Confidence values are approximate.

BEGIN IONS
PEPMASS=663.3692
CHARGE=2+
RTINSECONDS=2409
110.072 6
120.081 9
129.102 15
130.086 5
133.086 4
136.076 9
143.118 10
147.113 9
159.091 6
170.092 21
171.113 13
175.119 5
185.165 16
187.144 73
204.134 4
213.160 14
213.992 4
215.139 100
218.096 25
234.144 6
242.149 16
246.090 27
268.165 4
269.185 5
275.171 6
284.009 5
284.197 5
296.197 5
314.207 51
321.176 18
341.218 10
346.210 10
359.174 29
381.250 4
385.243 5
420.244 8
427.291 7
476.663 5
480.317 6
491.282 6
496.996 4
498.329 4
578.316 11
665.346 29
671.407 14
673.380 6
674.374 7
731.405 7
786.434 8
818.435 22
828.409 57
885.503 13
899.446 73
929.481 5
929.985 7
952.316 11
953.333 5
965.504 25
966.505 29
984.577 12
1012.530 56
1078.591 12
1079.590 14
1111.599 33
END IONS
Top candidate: TLVLAYSSAVSSK
How sure: firm
Mods: none | Elemental formula: C59H100N14O20 | Monoisotopic mass: 1324.7238 Da | Mass error: +0.0 ppm | Intensity explained: 61% | Organism: Homo sapiens | Measured neutral mass: 1324.724 Da | Order not shown by the fragments: T1-L2
Labelled peaks:
y1-H2O 129.102
y1-NH3 130.086
imm. Y 136.076
int AV-CO 143.118
y1 147.113
int AV 171.113
int LV-CO 185.165
a2 187.144
int LV 213.160
b2 215.139
y2 234.144
int VLA 284.197
b3-H2O 296.197
b3 314.207
y3 321.176
y4 420.244
b4 427.291
b5-H2O 480.317
y5 491.282
b5 498.329
y6 578.316
y7 665.346
y8 828.409
y9 899.446
y10 1012.530
y11 1111.599

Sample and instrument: Sample origin: Homo sapiens. Proteolytic enzyme: trypsin. Fragmentation = HCD.